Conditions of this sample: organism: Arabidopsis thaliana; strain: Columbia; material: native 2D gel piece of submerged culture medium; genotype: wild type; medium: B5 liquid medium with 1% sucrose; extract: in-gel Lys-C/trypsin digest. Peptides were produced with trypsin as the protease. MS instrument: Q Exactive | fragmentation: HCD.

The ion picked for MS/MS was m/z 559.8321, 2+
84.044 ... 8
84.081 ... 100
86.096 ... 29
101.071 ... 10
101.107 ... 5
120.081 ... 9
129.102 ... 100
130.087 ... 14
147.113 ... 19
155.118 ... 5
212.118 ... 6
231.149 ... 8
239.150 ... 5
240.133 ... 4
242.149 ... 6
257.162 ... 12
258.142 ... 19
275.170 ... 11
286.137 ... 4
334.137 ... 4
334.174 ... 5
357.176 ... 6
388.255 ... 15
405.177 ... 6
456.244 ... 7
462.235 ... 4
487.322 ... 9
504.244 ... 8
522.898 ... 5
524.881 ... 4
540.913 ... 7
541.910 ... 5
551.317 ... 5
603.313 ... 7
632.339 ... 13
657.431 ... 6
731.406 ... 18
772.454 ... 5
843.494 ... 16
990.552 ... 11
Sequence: KFADAVVIQK, 99%
Elemental formula: C52H87N13O14
Calculated monoisotopic mass: 1117.6495 Da
Explained intensity: 85%
Cleavages seen: 8 of 9
Peak identities: y1-H2O (129.102), immonium K-NH3 (84.081), immonium L/I (86.096), y1 (147.113), y2-NH3 (258.142), b7 (731.406), y8 (843.494), y3 (388.255), y1-NH3 (130.087), b6 (632.339), y2-H2O (257.162), y2 (275.170), y9 (990.552), immonium Q (101.071), immonium F (120.081), y4 (487.322), immonium Q-NH3 (84.044), internal-ADAV (357.176), y6 (657.431), internal-FADA (405.177), a1 (101.107), precursor-NH3^2+ (551.317), y7 (772.454), internal-FAD (334.137), b4 (462.235), internal-DAV (286.137)